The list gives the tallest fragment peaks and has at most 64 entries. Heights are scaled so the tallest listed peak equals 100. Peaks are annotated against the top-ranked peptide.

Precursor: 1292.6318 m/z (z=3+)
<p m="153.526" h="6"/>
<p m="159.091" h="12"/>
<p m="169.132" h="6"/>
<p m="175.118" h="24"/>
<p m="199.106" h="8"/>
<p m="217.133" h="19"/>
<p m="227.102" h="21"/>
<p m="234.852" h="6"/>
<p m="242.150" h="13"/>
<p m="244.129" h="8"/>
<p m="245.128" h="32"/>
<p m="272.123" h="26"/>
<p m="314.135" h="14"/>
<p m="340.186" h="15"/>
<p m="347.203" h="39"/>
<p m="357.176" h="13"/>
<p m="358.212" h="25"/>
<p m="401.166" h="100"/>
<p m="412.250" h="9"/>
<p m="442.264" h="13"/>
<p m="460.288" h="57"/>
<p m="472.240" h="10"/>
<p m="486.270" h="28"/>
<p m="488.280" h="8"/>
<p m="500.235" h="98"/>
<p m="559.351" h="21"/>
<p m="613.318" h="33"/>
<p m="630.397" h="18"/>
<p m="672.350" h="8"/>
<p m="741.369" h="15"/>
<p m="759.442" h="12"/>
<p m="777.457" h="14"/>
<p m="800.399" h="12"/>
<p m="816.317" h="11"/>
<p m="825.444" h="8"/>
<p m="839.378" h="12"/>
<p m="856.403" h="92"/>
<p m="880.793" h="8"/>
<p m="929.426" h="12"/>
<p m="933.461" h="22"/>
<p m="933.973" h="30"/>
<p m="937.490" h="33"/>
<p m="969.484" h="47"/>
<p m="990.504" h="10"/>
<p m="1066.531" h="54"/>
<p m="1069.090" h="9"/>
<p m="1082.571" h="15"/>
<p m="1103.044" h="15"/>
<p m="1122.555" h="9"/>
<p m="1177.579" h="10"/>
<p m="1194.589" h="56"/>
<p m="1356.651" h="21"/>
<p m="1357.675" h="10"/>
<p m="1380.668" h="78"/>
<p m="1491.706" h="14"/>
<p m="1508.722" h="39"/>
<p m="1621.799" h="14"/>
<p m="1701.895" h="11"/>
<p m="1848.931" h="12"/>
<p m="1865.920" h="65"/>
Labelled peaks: 175.12 -> y_1, 347.20 -> y_3, 460.29 -> y_4, 559.35 -> y_5, 630.40 -> y_6, 777.46 -> y_7, 937.49 -> y_8, 1066.53 -> y_9, 1194.59 -> y_10, 1380.67 -> y_11, 1508.72 -> y_12, 1621.80 -> y_13, 1865.92 -> y_15, 933.46 -> y_15++, 1103.04 -> y_18++, 272.12 -> b_2, 401.17 -> b_3, 500.24 -> b_4, 613.32 -> b_5, 741.37 -> b_6, 856.40 -> b_7, 969.48 -> b_8, 1082.57 -> b_9, 1356.65 -> b_11, 759.44 -> y_7-H2O, 1177.58 -> y_10-NH3, 1491.71 -> y_12-NH3, 1848.93 -> y_15-NH3, 839.38 -> b_7-NH3, 244.13 -> a_2, 472.24 -> a_4, 199.11 -> int. PE-CO, 217.13 -> int. PF-CO, 227.10 -> int. PE, 242.15 -> int. LQ, 245.13 -> int. PF, 314.14 -> int. SPE, 340.19 -> int. PEL, 357.18 -> int. LQD, 358.21 -> int. LPF, 486.27 -> int. PFLQ, 672.35 -> int. PFLQW, 159.09 -> imm W
Match: [Carbamidomethyl]-VDEVLQDLLNC[Carbamidomethyl]LDSPELPFLQWQEC[Carbamidomethyl]FAVLATR - 35%
Observed mass: 3874.874 Da

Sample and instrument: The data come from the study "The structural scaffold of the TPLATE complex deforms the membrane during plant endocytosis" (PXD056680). Sample: Arabidopsis thaliana. The proteins had been digested by trypsin.